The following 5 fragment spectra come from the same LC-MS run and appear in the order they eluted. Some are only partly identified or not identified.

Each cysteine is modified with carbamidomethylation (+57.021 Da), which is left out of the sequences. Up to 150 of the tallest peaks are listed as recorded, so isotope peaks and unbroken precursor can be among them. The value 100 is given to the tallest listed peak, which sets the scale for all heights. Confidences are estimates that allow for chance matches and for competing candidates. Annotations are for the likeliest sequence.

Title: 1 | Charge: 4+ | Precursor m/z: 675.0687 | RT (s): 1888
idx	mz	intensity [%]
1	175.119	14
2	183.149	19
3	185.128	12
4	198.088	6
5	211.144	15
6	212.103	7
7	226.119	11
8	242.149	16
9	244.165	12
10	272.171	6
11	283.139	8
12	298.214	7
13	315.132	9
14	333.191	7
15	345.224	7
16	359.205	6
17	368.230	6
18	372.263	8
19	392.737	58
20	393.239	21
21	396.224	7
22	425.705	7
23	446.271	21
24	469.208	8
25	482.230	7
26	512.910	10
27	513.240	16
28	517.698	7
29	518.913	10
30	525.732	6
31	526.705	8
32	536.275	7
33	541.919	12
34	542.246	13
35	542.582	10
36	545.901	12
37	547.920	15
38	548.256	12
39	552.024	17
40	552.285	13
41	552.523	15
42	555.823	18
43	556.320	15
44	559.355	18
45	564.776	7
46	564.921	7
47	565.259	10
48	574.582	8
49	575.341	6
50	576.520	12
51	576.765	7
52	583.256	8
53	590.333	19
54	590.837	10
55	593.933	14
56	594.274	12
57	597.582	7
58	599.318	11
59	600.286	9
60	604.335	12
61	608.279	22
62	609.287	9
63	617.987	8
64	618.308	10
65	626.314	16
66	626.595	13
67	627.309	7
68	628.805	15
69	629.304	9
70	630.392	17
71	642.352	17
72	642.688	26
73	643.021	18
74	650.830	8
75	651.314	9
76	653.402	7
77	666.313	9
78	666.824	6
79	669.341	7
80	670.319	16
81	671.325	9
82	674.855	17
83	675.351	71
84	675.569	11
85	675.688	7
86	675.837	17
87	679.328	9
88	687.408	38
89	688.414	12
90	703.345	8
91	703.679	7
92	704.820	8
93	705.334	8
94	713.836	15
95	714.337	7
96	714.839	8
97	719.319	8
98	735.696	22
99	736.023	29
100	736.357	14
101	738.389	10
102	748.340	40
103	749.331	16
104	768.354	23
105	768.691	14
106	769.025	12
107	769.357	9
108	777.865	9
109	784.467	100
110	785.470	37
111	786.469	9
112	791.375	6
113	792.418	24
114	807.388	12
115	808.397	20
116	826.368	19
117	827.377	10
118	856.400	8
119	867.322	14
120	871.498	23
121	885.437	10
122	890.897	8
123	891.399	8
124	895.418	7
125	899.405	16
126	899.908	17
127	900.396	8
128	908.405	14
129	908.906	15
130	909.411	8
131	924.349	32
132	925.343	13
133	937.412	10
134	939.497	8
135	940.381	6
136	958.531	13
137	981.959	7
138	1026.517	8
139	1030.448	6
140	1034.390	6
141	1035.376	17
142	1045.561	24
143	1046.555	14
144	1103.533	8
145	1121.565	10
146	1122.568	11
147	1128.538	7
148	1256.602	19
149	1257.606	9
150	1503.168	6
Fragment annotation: 175.12 [y1 +R], 345.22 [y3 +LG], 446.27 [y4 +T], 559.36 [y5 +L], 630.39 [y6 +A], 687.41 [y7 +G], 784.47 [y8 +P], 392.74 [y8²⁺], 871.50 [y9 +S], 958.53 [y10 +S], 1045.56 [y11 +S], 617.99 [y19³⁺], 608.28 [b5], 748.34 [b7-H3PO4], 670.32 [b13-H3PO4²⁺], 713.84 [b14-H3PO4²⁺], 777.87 [b15-H3PO4²⁺], 908.41 [b18-H3PO4²⁺], 226.12 [int. PGA], 242.15 [int. GAL], 393.24 [y8²⁺ iso1], 609.29 [b5 iso1], 688.41 [y7 iso1], 714.34 [b14-H3PO4²⁺ iso1], 714.84 [b14-H3PO4²⁺ iso2], 785.47 [y8 iso1], 786.47 [y8 iso2], 908.91 [b18-H3PO4²⁺ iso1], 909.41 [b18-H3PO4²⁺ iso2]
Proposed peptide: [Gln->pyro-Glu]-QPQRDAS[Phospho]PGRGSHSQSSSPGALTLGR, 0.70; alternatively [Gln->pyro-Glu]-QPQRDASPGRGS[Phospho]HSQSSSPGALTLGR, 0.15; alternatively [Gln->pyro-Glu]-QPQRDASPGRGSHS[Phospho]QSSSPGALTLGR, 0.10
Positional isomers that this scan does not fully resolve.

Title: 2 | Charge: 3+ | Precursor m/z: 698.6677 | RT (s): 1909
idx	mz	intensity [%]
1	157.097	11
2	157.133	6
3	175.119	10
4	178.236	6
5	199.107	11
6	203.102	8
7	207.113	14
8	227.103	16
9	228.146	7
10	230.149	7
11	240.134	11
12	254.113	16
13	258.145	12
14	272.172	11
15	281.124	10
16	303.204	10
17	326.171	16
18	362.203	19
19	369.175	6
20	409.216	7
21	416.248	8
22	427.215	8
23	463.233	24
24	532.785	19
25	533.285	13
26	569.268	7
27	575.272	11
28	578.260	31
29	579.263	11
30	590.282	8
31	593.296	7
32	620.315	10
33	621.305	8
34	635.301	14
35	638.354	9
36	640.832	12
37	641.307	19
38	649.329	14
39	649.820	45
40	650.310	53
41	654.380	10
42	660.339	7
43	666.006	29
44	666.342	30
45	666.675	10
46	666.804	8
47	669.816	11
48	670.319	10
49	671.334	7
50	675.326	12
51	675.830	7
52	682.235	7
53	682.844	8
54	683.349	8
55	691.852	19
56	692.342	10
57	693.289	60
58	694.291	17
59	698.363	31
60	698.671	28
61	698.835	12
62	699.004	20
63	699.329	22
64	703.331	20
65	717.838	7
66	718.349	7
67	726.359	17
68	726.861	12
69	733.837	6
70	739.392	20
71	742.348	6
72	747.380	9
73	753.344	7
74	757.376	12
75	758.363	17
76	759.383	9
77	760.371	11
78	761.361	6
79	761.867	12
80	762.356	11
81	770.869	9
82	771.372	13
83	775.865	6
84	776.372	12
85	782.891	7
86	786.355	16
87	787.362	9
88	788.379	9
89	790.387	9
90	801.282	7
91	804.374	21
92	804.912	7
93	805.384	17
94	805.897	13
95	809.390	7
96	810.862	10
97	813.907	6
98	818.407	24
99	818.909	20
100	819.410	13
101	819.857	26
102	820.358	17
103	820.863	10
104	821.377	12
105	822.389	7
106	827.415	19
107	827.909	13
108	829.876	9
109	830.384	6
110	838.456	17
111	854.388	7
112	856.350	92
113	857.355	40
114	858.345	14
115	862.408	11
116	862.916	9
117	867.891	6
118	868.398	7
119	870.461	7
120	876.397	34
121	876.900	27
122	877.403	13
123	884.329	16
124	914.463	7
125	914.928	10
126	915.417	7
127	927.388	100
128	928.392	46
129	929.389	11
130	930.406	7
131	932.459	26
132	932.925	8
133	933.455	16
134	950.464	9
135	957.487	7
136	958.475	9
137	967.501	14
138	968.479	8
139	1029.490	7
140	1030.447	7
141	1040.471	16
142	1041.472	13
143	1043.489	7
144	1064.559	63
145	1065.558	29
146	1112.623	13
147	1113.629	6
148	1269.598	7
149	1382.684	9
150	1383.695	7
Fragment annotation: 362.20 [y3 +SQK], 638.35 [y5 +YI], 739.39 [y6 +T], 838.46 [y7 +V], 967.50 [y8 +E], 1064.56 [y9 +P], 532.79 [y9²⁺], 228.15 [b2 +RA], 801.28 [b6], 1030.45 [b8 +TK], 258.15 [y2-NH3], 950.46 [y8-NH3], 760.37 [y13-NH3²⁺], 804.37 [b7-H3PO4], 884.33 [b7-H2O], 932.46 [b8-H3PO4], 1029.49 [b9-H3PO4], 761.36 [b13-H3PO4²⁺], 666.01 [prec-H3PO4³⁺], 698.67 [prec³⁺], 533.29 [y9²⁺ iso1], 666.34 [prec-H3PO4³⁺ iso1], 666.68 [prec-H3PO4³⁺ iso2], 699.00 [prec³⁺ iso1], 805.38 [b7-H3PO4 iso1], 933.46 [b8-H3PO4 iso1], 1065.56 [y9 iso1]
Proposed peptide: RAS[Phospho]YNETKPEVTYISQK, 0.75; alternatively RASY[Phospho]NETKPEVTYISQK, 0.20
Positional isomers that this scan does not fully resolve.

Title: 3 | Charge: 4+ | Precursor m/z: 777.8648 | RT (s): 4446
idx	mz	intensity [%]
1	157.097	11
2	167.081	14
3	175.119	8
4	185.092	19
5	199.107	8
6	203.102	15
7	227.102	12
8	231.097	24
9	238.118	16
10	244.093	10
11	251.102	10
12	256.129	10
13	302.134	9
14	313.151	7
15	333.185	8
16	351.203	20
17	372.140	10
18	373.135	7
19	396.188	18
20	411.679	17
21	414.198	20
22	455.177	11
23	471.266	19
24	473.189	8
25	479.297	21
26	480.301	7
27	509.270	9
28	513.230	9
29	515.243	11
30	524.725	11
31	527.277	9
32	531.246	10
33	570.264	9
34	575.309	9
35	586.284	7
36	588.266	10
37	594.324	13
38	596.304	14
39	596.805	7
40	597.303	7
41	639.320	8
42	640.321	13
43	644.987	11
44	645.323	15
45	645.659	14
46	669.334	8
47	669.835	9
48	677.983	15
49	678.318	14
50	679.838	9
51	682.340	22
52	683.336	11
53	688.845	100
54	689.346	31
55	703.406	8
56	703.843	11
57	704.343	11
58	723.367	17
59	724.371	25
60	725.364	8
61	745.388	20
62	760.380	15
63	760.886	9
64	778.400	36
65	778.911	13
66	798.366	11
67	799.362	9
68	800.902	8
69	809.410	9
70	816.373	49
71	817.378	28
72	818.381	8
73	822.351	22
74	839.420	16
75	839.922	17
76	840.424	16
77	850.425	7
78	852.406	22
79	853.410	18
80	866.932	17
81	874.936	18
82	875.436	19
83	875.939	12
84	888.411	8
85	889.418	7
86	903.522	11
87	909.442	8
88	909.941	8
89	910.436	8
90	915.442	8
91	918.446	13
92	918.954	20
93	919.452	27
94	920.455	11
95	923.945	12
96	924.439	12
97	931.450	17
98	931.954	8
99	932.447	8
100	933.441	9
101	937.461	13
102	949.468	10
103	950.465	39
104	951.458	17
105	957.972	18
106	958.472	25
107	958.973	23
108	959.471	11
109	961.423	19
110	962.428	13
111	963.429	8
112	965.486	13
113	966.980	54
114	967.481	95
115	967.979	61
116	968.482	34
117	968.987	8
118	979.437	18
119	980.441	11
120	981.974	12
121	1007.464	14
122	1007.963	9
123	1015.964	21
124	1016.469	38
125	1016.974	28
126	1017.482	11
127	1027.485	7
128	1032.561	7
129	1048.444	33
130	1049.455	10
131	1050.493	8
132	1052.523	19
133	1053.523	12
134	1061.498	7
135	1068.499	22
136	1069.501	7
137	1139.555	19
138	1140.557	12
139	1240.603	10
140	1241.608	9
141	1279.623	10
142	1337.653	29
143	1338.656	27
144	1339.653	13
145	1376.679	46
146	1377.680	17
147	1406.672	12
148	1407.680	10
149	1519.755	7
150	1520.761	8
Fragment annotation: 351.20 [y3 +GFK], 479.30 [y4 +K], 594.32 [y5 +D], 723.37 [y6 +E], 852.41 [y7 +E], 965.49 [y8 +L], 1052.52 [y9 +S], 1139.56 [y10 +S], 1240.60 [y11 +T], 1337.65 [y12 +P], 669.33 [y12²⁺], 888.41 [y16²⁺], 1015.96 [y19²⁺ +PSA], 231.10 [b2 +TE], 302.13 [b3 +A], 531.25 [b5 +TQ], 588.27 [b6 +G], 816.37 [b8 +LD], 979.44 [b9 +Y], 1406.67 [y13-H3PO4], 703.84 [y13-H3PO4²⁺], 1519.76 [y14-H3PO4], 760.38 [y14-H3PO4²⁺], 839.42 [y16-H3PO4²⁺], 874.94 [y17-H3PO4²⁺], 918.45 [y18-H3PO4²⁺], 966.98 [y19-H3PO4²⁺], 1007.46 [y19-NH3²⁺], 513.23 [b5-H2O], 798.37 [b8-H2O], 961.42 [b9-H2O], 203.10 [a2], 238.12 [int. PSA-H2O], 256.13 [int. PSA], 313.15 [int. PSAG], 414.20 [int. QGLD], 480.30 [y4 iso1], 669.84 [y12²⁺ iso1], 704.34 [y13-H3PO4²⁺ iso1], 760.89 [y14-H3PO4²⁺ iso1], 817.38 [b8 iso1], 818.38 [b8 iso2], 839.92 [y16-H3PO4²⁺ iso1], 840.42 [y16-H3PO4²⁺ iso2], 853.41 [y7 iso1], 875.44 [y17-H3PO4²⁺ iso1], 875.94 [y17-H3PO4²⁺ iso2], 918.95 [y18-H3PO4²⁺ iso1], 919.45 [y18-H3PO4²⁺ iso2], 962.43 [b9-H2O iso1], 963.43 [b9-H2O iso2], 967.48 [y19-H3PO4²⁺ iso1], 967.98 [y19-H3PO4²⁺ iso2], 968.48 [y19-H3PO4²⁺ iso3], 980.44 [b9 iso1], 1007.96 [y19-NH3²⁺ iso1], 1016.47 [y19²⁺ iso1], 1016.97 [y19²⁺ iso2], 1017.48 [y19²⁺ iso3], 1053.52 [y9 iso1], 1140.56 [y10 iso1], 1241.61 [y11 iso1], 1338.66 [y12 iso1], 1339.65 [y12 iso2], 1407.68 [y13-H3PO4 iso1], 1520.76 [y14-H3PO4 iso1]
Proposed peptide: TEATQGLDYVPSAGTIS[Phospho]PTSSLEEDKGFK, 0.99

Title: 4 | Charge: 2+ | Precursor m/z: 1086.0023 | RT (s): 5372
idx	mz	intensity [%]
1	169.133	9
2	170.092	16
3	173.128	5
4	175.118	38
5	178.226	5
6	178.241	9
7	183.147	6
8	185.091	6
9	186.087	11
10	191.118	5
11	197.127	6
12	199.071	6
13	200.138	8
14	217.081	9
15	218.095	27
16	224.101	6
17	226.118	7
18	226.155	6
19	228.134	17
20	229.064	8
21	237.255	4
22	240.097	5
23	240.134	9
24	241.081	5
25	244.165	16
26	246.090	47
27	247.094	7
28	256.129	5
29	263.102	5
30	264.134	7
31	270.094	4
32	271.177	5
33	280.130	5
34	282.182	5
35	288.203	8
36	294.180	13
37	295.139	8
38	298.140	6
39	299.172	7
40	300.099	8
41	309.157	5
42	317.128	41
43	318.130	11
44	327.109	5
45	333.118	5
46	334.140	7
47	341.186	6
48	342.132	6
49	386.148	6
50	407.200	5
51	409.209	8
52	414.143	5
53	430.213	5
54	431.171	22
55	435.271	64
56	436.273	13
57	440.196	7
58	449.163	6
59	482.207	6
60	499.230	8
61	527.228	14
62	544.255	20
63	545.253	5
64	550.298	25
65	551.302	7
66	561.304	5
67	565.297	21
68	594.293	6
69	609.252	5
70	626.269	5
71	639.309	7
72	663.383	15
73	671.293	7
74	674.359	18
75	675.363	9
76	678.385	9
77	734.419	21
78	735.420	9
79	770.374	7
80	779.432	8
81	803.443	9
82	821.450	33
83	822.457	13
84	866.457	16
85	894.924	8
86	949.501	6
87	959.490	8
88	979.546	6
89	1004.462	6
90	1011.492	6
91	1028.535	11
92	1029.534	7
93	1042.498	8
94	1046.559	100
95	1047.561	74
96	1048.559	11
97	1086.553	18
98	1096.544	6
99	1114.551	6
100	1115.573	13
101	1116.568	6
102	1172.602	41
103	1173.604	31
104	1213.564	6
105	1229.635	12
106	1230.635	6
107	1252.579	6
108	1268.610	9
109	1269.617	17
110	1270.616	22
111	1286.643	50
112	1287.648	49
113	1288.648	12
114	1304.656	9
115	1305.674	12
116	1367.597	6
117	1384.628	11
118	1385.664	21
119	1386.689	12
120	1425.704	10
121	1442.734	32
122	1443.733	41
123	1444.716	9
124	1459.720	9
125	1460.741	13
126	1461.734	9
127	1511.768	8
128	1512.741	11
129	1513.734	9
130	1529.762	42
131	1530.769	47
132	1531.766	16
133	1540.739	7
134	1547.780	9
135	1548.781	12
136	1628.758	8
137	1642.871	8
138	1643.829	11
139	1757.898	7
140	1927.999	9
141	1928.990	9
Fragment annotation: 175.12 [y1 +R], 288.20 [y2 +I], 435.27 [y3 +F], 550.30 [y4 +D], 663.38 [y5 +L], 734.42 [y6 +A], 821.45 [y7 +S], 949.50 [y8 +Q], 1046.56 [y9 +P], 1213.56 [y10 +S[Phospho]], 1384.63 [y12 +NG], 246.09 [b2 +NM], 317.13 [b3 +A], 431.17 [b4 +N], 544.26 [b5 +L], 271.18 [y2-NH3], 803.44 [y7-H2O], 1115.57 [y10-H3PO4], 1172.60 [y11-H3PO4], 1286.64 [y12-H3PO4], 1367.60 [y12-NH3], 1442.73 [y14-H3PO4], 1529.76 [y15-H3PO4], 1642.87 [y16-H3PO4], 229.06 [b2-NH3], 300.10 [b3-NH3], 414.14 [b4-NH3], 527.23 [b5-NH3], 1252.58 [b13-H3PO4], 218.10 [a2], 186.09 [int. AN], 200.14 [int. NL-CO], 226.12 [int. PQ], 228.13 [int. NL], 263.10 [int. DF], 299.17 [int. ANL], 430.21 [int. MANL], 247.09 [b2 iso1], 318.13 [b3 iso1], 436.27 [y3 iso1], 545.25 [b5 iso1], 551.30 [y4 iso1], 735.42 [y6 iso1], 822.46 [y7 iso1], 1047.56 [y9 iso1], 1048.56 [y9 iso2], 1116.57 [y10-H3PO4 iso1], 1173.60 [y11-H3PO4 iso1], 1287.65 [y12-H3PO4 iso1], 1288.65 [y12-H3PO4 iso2], 1443.73 [y14-H3PO4 iso1], 1530.77 [y15-H3PO4 iso1], 1531.77 [y15-H3PO4 iso2]
Proposed peptide: NMANLSGVNGS[Phospho]PQSALDFIR, 0.99
Likely co-fragmented peptide: FADDTYTESYISTIGVDFK, charge 2, m/z 1086.51; its peaks: 294.18 [y2], 334.14 [b3], 409.21 [y3], 565.30 [y5], 678.39 [y6], 779.43 [y7], 866.46 [y8], 979.55 [y9], 1229.64 [y11]

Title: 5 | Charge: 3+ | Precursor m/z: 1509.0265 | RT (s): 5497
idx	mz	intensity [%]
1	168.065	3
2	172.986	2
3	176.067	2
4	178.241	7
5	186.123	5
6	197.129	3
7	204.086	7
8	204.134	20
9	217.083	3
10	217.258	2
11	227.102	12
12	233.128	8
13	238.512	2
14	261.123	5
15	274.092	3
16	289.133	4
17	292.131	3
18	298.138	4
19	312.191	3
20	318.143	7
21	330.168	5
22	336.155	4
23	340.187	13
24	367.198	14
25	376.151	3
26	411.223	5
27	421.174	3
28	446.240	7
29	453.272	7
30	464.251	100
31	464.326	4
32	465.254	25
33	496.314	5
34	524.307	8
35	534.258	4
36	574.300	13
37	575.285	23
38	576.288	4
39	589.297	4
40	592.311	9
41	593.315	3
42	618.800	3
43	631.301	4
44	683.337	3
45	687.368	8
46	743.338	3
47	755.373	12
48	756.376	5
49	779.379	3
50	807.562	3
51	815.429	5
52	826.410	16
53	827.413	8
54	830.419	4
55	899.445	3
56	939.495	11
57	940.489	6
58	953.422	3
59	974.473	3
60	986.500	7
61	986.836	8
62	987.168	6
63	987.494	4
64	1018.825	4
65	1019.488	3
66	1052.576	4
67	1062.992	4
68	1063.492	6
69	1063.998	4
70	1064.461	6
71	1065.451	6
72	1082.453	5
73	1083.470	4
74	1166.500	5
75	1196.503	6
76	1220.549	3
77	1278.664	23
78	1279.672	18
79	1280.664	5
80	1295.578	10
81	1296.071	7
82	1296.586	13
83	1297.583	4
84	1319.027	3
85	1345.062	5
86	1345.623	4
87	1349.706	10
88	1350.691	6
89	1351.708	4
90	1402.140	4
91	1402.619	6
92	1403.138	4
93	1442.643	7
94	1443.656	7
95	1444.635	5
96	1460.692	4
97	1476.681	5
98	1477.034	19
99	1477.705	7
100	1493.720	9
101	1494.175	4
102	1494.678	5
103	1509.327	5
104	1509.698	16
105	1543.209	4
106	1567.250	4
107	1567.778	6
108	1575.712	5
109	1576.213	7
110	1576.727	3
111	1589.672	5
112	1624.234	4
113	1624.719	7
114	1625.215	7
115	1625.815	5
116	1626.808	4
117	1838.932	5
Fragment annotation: 204.13 [y2 +GK], 367.20 [y3 +Y], 464.25 [y4 +P], 592.31 [y5 +Q], 755.37 [y6 +Y], 826.41 [y7 +A], 939.50 [y8 +I], 1052.58 [y9 +I], 1278.66 [y11 +PE], 1349.71 [y12 +A], 330.17 [b3 +ITD], 534.26 [b5 +FG], 953.42 [b8 +MCK], 1082.45 [b9 +E], 1196.50 [b10 +N], 1295.58 [b11 +V], 1442.64 [b12 +F], 186.12 [y2-H2O], 446.24 [y4-H2O], 575.29 [y5-NH3], 197.13 [b2-H2O], 1064.46 [b9-H2O], 1065.45 [b9-NH3], 1062.99 [b19-H2O²⁺], 217.08 [int. TD], 227.10 [int. PE], 233.13 [int. PY-CO], 261.12 [int. PY], 289.13 [int. CK], 292.13 [int. YQ], 298.14 [int. APE], 318.14 [int. PYG], 340.19 [int. PEI], 376.15 [int. PDY], 411.22 [int. IAPE], 421.17 [int. TDFG], 453.27 [int. PEII], 524.31 [int. PEIIA], 687.37 [int. PEIIAY], 465.25 [y4 iso1], 576.29 [y5-NH3 iso1], 593.32 [y5 iso1], 756.38 [y6 iso1], 827.41 [y7 iso1], 1063.49 [b19-H2O²⁺ iso1], 1064.00 [b19-H2O²⁺ iso2], 1279.67 [y11 iso1], 1296.59 [b11 iso1], 1297.58 [b11 iso2], 1443.66 [b12 iso1]
Proposed peptide: ITDFGMCKENVFPGSTTRTFCGT[Phospho]PDYIAPEIIAYQPYGK, 0.40; alternatively ITDFGMCKENVFPGS[Phospho]TTRTFCGTPDYIAPEIIAYQPYGK, 0.15; alternatively ITDFGMCKENVFPGSTTRT[Phospho]FCGTPDYIAPEIIAYQPYGK, 0.15; alternatively ITDFGMCKENVFPGSTT[Phospho]RTFCGTPDYIAPEIIAYQPYGK, 0.10
Positional isomers that this scan does not fully resolve.

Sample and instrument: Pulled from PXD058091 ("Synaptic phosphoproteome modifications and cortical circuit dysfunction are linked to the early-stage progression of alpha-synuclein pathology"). Species of origin: Mus musculus. enzyme=trypsin. Spectra were acquired by HCD fragmentation; the instrument was Orbitrap Fusion Lumos.